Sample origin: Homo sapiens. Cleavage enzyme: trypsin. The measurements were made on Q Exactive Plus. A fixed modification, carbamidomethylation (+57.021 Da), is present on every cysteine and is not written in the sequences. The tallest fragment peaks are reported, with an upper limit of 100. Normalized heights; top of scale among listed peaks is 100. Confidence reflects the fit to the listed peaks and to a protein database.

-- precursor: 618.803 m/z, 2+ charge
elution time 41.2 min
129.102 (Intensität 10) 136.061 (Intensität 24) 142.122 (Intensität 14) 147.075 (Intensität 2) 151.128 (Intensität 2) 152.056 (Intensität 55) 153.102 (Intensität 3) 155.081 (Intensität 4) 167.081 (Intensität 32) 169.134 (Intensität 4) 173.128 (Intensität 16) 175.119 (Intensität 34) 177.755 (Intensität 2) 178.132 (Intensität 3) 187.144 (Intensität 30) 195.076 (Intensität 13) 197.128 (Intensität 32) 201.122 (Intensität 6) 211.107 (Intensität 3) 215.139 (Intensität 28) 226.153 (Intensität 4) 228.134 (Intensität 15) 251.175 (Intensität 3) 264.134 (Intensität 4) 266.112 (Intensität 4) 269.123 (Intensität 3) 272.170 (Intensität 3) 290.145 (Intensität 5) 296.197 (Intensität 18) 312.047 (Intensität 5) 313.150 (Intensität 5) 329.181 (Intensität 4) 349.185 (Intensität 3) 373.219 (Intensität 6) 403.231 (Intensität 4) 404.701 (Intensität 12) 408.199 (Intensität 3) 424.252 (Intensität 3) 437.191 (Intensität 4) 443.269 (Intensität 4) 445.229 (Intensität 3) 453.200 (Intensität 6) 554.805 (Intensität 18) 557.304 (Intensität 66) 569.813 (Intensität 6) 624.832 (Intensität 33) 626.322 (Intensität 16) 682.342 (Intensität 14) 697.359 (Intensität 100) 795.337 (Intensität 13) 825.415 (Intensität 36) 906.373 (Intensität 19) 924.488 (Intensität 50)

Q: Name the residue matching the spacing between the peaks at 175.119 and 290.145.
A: Measured gap 115.026 versus residue mass 115.027: a match to aspartate (D).

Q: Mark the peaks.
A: y1 +R (175.12), y2 +D (290.15), y3 +L (403.23), y5 +PG (557.30), y7 +AS(ph) (795.34), b2 +IT (215.14), y6-H3PO4 (626.32), y7-H3PO4 (697.36), y7-H3PO4 2+ (349.19), y8-H3PO4 (825.42), y8-NH3 (906.37), y8-H2O 2+ (453.20), y9-H3PO4 (924.49), b2-H2O (197.13), b3-H2O (296.20), b4-H2O (424.25), a2 (187.14), precursor-H3PO4 2+ (569.81), int. PG (155.08), int. TV-CO (173.13), int. TV (201.12), int. VQ (228.13), int. TVQ (329.18)

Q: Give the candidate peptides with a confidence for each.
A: ITVQAS(ph)PGLDR (99%)

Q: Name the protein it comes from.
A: Mitogen-activated protein kinase kinase kinase 11 (MAP3K11, Q16584), residues 502 to 512.

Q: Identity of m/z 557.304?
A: The peak at m/z 557.304 is assigned to y5, which represents the last 5 residues (PGLDR), charge 1+.

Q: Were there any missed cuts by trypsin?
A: No.

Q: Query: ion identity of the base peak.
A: The peak at m/z 697.359 is y7-H3PO4: the last 7 residues (ASPGLDR), charge 1+ after loss of phosphoric acid.